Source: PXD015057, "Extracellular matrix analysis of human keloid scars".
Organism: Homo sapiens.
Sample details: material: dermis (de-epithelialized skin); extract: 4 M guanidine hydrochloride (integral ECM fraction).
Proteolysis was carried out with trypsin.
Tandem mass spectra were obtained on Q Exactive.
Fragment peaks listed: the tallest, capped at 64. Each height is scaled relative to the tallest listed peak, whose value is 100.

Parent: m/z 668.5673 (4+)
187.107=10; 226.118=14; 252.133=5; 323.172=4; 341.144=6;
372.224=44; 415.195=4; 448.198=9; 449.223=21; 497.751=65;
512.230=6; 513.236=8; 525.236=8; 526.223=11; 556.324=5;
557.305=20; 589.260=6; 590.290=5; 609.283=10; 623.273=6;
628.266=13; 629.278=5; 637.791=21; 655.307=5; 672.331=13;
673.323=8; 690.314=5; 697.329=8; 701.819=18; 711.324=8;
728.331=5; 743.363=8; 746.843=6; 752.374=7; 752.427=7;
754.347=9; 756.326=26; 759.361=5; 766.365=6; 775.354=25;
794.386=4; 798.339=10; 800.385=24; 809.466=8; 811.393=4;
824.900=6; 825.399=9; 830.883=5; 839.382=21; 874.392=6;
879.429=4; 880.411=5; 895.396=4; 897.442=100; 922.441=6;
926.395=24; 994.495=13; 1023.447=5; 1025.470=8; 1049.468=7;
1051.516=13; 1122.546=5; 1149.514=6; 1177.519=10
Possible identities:
1. GAP[Oxidation]GDRGEP[Oxidation]GPPGPAGFAGPPGADGQPGAK	75%
Peak identities: y10 897.44, y11(2+) 497.75, y4 372.22, b8 756.33, b17(2+) 775.35, y9 800.39, b10 926.40, b14(2+) 637.79, b19(2+) 839.38, y10(2+) 449.22, y6 557.31, b16(2+) 701.82, internal QP 226.12, y12 1051.52, y11 994.50, y7 672.33, internal P[Oxidation]GDRGE 628.27, internal PGADGQ 526.22, b13 1177.52, y19(2+) isotope 825.40, y8 743.36, b24-NH3(2+) 1049.47, y19(2+) 824.90, b11(2+) 512.23, b13(2+) 589.26, internal PGAD 341.14, b14-NH3(2+) 629.28, b11 1023.45, y10-NH3 880.41, y7-NH3 655.31, internal GPP 252.13, a8 728.33, y13 1122.55, internal PGPA 323.17, y10-H2O 879.43